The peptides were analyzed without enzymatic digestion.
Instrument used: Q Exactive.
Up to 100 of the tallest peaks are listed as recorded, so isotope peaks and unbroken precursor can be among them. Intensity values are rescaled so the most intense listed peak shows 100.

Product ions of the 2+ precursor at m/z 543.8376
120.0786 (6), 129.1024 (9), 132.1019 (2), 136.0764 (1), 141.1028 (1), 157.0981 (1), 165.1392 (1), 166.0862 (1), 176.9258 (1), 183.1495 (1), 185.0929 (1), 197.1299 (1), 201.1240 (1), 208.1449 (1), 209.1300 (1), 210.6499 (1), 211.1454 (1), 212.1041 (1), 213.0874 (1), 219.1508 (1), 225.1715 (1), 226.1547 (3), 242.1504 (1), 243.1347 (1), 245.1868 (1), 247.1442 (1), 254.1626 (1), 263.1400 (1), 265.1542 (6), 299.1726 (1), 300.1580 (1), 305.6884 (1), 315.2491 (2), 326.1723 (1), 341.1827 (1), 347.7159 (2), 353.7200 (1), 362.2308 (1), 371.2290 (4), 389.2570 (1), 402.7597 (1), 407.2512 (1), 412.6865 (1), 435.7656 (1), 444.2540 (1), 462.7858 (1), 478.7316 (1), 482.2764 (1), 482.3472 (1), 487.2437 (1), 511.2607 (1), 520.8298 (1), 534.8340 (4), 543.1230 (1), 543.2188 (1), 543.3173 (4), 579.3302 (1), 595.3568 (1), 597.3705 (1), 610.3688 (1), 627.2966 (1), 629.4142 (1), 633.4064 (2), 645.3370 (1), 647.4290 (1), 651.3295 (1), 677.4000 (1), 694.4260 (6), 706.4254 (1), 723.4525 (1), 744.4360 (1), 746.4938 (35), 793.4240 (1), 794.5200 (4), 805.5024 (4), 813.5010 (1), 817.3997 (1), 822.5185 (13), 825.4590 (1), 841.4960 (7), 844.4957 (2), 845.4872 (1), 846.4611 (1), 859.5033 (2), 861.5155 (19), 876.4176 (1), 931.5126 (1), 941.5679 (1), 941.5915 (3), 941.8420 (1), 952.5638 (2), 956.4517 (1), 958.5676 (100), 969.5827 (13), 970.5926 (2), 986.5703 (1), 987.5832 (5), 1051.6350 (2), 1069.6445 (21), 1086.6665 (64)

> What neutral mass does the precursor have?
Multiplying (m/z − 1.00728) by 2 gives a neutral mass of 1085.661 Da.

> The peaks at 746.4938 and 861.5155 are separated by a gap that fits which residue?
The spacing of 115.0217 matches aspartate (D), whose residue mass is 115.0269.

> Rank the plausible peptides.
KPDLRIVFV (almost certain)

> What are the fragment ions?
Imm-F	120.0786
internal PD-CO	185.0929
b2-H2O	208.1449
b2-NH3	209.1300
internal PD	213.0874
b2	226.1547
y2-H2O	247.1442
y2	265.1542
b5 2+	305.6884
internal PDL	326.1723
b3	341.1827
b6-NH3 2+	353.7200
b6 2+	362.2308
b7-H2O 2+	402.7597
internal LRIV	482.3472
prec-H2O 2+	534.8340
internal PDLRI	595.3568
b5	610.3688
y5	633.4064
internal PDLRIV	694.4260
b6-NH3	706.4254
b6	723.4525
y6	746.4938
a7	794.5200
b7-NH3	805.5024
b7	822.5185
y7-NH3	844.4957
y7	861.5155
a8	941.5915
b8-NH3	952.5638
y8	958.5676
b8	969.5827
b8 iso1	970.5926
prec	1086.6665

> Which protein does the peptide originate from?
PMS1 protein homolog 1 (PMS1, P54277), residues 183 to 191.

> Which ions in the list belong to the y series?
y2, y5, y6, y7 and y8.

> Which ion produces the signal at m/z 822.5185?
Ion: b7. m/z: 822.5185. Corresponds to the first 7 residues (KPDLRIV), charge 1+.

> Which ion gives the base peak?
The peak at m/z 958.5676 belongs to y8, i.e. the last 8 residues (PDLRIVFV), charge 1+.